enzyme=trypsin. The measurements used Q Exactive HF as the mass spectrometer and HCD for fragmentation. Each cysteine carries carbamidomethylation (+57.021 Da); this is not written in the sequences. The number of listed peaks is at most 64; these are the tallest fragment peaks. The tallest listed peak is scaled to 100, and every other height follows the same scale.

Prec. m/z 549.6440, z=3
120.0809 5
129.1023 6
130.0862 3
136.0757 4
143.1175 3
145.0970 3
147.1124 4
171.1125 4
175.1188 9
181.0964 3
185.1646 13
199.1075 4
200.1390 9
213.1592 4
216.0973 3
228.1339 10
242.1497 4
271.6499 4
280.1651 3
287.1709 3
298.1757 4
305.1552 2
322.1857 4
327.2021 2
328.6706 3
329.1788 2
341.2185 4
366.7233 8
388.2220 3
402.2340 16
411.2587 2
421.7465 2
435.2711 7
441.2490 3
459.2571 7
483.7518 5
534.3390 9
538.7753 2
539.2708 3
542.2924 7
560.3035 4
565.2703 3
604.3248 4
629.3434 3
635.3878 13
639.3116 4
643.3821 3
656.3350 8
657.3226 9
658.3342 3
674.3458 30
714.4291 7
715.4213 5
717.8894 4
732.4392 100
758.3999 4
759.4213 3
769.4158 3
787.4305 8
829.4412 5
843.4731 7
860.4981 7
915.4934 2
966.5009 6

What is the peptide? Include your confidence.
VLNILQHADIQPGTK
Reliability: 99%

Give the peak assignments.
[(147.1124, "y1+"), (402.2340, "y4+"), (643.3821, "y6+"), (758.3999, "y7+"), (829.4412, "y8+"), (966.5009, "y9+"), (483.7518, "y9++"), (604.3248, "y11++"), (717.8894, "y13++"), (213.1592, "b2+"), (327.2021, "b3+"), (129.1023, "y1-H2O+"), (130.0862, "y1-NH3+"), (287.1709, "y3-H2O+"), (538.7753, "y10-H2O++"), (539.2708, "y10-NH3++"), (185.1646, "a2+")]

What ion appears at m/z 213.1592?
m/z: 213.1592 | Ion: b2+ | Description: the first 2 residues (VL), charge 1+

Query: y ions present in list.
y1, y4, y6, y7, y8, y9, y11 and y13.

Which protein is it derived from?
Uncharacterized protein (PBR_1396, D8DVW1), residues 131 to 145.

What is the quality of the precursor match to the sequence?
The calculated m/z equals 549.6457; accordingly, the error equals -3.0 ppm.